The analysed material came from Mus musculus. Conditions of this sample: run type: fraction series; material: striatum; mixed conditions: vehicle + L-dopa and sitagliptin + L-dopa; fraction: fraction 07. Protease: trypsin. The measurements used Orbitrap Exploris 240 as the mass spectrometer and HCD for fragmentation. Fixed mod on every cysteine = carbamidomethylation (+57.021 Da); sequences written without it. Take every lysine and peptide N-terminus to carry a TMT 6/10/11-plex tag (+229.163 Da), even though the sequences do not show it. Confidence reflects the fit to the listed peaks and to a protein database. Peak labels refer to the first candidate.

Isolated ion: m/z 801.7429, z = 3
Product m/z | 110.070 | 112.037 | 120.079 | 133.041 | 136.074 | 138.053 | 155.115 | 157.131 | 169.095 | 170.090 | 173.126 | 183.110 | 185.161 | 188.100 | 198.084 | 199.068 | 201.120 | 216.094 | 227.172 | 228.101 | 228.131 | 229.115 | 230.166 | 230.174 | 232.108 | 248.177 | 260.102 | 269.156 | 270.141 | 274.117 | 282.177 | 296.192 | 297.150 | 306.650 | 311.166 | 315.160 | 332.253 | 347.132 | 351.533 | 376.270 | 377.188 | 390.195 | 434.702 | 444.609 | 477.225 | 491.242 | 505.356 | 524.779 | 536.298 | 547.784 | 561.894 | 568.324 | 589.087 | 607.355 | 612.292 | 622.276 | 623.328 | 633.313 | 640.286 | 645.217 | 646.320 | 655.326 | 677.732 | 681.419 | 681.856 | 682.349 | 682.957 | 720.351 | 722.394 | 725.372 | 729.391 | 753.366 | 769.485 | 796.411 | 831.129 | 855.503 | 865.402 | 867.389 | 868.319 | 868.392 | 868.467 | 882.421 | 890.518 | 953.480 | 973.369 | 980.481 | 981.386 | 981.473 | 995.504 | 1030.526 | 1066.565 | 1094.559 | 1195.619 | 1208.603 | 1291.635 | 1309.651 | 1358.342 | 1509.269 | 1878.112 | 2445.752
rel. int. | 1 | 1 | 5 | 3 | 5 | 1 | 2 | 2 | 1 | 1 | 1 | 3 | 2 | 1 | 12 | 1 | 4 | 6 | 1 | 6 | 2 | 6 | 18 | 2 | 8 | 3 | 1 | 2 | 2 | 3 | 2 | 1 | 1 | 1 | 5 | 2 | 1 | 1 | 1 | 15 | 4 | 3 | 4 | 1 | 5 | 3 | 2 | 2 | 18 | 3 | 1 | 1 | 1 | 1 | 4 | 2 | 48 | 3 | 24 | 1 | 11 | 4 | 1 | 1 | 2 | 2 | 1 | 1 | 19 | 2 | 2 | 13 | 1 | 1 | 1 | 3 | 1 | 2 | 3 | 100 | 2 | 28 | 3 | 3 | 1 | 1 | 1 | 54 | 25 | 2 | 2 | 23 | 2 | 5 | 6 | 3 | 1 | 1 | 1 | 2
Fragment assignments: imm C(cam) = 133.041, imm Y = 136.074, int TV-CO = 173.126, int TV-H2O = 183.110, int NT-CO = 188.100, int NT-H2O = 198.084, int TV = 201.120, int NT = 216.094, int LL = 227.172, int LN = 228.131, int ID = 229.115, cleaved tag = 230.166, int CV-CO = 232.108, int CV = 260.102, int IC = 274.117, int NTV-H2O = 297.150, int NTV = 315.160, int CVS = 347.132, y1 = 376.270, b1 = 390.195, b2 = 477.225, y2 = 536.298, y7^2+ = 547.784, a3 = 612.292, b3-H2O = 622.276, y3 = 623.328, b3 = 640.286, y4 = 722.394, a4 = 725.372, b4 = 753.366, y5-NH3 = 865.402, b5 = 868.392, y5 = 882.421, a6 = 953.480, b6 = 981.473, y6 = 995.504, a7 = 1066.565, b7 = 1094.559, y8 = 1195.619, b8 = 1208.603, b9-H2O = 1291.635, b9 = 1309.651
Top candidate: CSYIDLLNTVICVSCK (0.99)
PTMs: only the fixed ones | Elemental formula: C98[13C]8H177N23[15N]2O31S3 | Backbone bonds with an ion: 15 of 15 | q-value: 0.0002 | Protein's organism: Mus musculus | Neutral mass: 2402.207 Da